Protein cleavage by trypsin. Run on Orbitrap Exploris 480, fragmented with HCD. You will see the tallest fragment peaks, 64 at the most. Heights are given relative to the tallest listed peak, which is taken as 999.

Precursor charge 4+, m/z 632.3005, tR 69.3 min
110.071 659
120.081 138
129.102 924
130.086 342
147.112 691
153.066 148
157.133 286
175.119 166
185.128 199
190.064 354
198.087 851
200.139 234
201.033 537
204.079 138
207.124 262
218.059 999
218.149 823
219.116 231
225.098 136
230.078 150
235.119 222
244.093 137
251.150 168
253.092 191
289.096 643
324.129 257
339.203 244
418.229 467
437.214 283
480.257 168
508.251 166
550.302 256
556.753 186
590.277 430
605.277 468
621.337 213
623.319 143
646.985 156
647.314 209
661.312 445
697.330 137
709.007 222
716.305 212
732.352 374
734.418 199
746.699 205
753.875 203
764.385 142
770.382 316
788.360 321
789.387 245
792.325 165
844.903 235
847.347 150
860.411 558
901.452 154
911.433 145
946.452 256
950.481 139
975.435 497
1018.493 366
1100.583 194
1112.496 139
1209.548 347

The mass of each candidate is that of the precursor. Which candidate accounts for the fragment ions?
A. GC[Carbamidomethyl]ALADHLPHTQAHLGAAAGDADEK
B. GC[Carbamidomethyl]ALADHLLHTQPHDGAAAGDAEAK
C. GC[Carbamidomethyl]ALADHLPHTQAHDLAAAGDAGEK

(B)
Matched fragment ions of the b and y series: 10 for A, 21 for B and 10 for C.

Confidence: 0.99
Interpreted peaks:
  110.071 Imm-H
  129.102 y1-H2O
  130.086 y1-NH3
  147.112 y1
  157.133 internal AL-CO
  185.128 internal AL
  190.064 a2
  200.139 y2-H2O
  207.124 internal PH-CO
  218.059 b2
  218.149 y2
  225.098 internal DH-CO
  235.119 internal PH
  244.093 internal DGA
  251.150 internal HL
  253.092 internal DH
  289.096 b3
  324.129 internal ADH
  418.229 y4
  437.214 internal LADH
  480.257 internal LHTQ
  556.753 y12++
  590.277 y6
  605.277 y13++
  646.985 y19+++
  647.314 y19+++ 13C
  661.312 y7
  709.007 y21+++
  732.352 y8
  746.699 y22+++
  770.382 y23+++
  788.360 y16++
  844.903 y17++
  860.411 y10
  901.452 y18++
  975.435 y11
  1112.496 y12
  1209.548 y13